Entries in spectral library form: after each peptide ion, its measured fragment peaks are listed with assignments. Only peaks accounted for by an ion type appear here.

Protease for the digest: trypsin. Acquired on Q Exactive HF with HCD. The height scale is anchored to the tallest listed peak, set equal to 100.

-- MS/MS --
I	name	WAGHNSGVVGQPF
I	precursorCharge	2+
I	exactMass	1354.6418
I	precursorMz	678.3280
m/z | 相対強度 | 帰属
--- | --- | ---
101.071 | 20.9 | imm(Q)
110.072 | 3.8 | imm(H)
120.081 | 3.5 | imm(F)
129.066 | 2.3 | int. AG
159.091 | 5.4 | imm(W)
166.086 | 6.4 | y1
186.087 | 5.0 | int. GQ
263.139 | 100.0 | y2
285.156 | 2.6 | int. VGQ
405.186 | 2.1 | b8++
452.202 | 2.9 | b4
566.248 | 2.8 | b5
710.299 | 3.9 | b7
781.371 | 4.8 | a8
792.338 | 3.5 | b8-NH3
809.368 | 11.8 | b8
891.405 | 3.9 | b9-NH3
908.436 | 7.4 | b9
965.463 | 5.5 | b10
1065.516 | 2.0 | a11
1093.515 | 13.1 | b11
Confidence: very strong, 99%

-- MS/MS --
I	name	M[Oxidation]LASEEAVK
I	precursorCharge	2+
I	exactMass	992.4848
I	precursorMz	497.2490
m/z | 相対強度 | 帰属
--- | --- | ---
102.055 | 7.5 | imm(E)
129.102 | 22.2 | y1-H2O
130.086 | 19.9 | y1-NH3
147.113 | 44.4 | y1
197.128 | 9.9 | b2-CH4SO
233.132 | 100.0 | a2
246.181 | 21.4 | y2
261.127 | 25.8 | b2
268.165 | 7.8 | b3-CH4SO
317.218 | 12.5 | y3
332.162 | 11.6 | b3
346.127 | 5.7 | int. SEE
417.163 | 10.9 | int. ASEE
446.260 | 8.6 | y4
465.250 | 29.9 | precursor-CH4SO++
662.333 | 25.6 | y6
733.372 | 68.8 | y7
846.457 | 11.8 | y8
Confidence: very strong, 99%

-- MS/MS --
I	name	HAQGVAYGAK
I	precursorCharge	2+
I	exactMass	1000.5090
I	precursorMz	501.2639
m/z | 相対強度 | 帰属
--- | --- | ---
101.071 | 8.3 | imm(Q)
110.072 | 100.0 | imm(H)
129.066 | 5.1 | int. GA
129.103 | 31.7 | y1-H2O
130.087 | 21.3 | y1-NH3
136.076 | 20.6 | imm(Y)
147.113 | 28.2 | y1
181.109 | 27.2 | a2
209.104 | 44.6 | b2
218.150 | 13.4 | y2
257.159 | 7.1 | y3-H2O
258.145 | 9.4 | y3-NH3
275.172 | 23.2 | y3
319.152 | 11.6 | b3-H2O
438.236 | 11.7 | y4
465.255 | 7.4 | a5
493.255 | 6.5 | b5
509.272 | 5.9 | y5
564.290 | 9.6 | b6
665.364 | 9.3 | y7
776.396 | 7.5 | y8-NH3
793.421 | 10.4 | y8
864.457 | 18.1 | y9
Confidence: very strong, 99%

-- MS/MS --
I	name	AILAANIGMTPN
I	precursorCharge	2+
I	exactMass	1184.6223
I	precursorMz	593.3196
m/z | 相対強度 | 帰属
--- | --- | ---
104.053 | 3.9 | imm(M)
133.061 | 11.1 | y1
143.082 | 1.5 | int. AA
143.118 | 1.7 | int. IG-CO
157.134 | 22.9 | a2
171.112 | 3.3 | int. IG
185.129 | 20.9 | b2
186.088 | 2.3 | int. AN
199.108 | 4.0 | int. TP
213.087 | 12.4 | y2-NH3
228.135 | 2.6 | int. NI
230.113 | 100.0 | y2
256.166 | 2.6 | int. LAA
257.124 | 3.2 | int. AAN
285.155 | 1.7 | int. NIG
298.211 | 8.3 | b3
299.171 | 2.2 | int. ANI
331.159 | 9.0 | y3
369.250 | 4.7 | b4
370.208 | 3.6 | int. LAAN
403.198 | 1.6 | int. IGMT
440.287 | 3.5 | b5
444.192 | 1.5 | y4-H2O
501.211 | 2.4 | y5-H2O
537.303 | 3.8 | b6-NH3
554.332 | 4.1 | b6
667.412 | 2.3 | b7
799.384 | 2.0 | y8-H2O
Confidence: very strong, 99%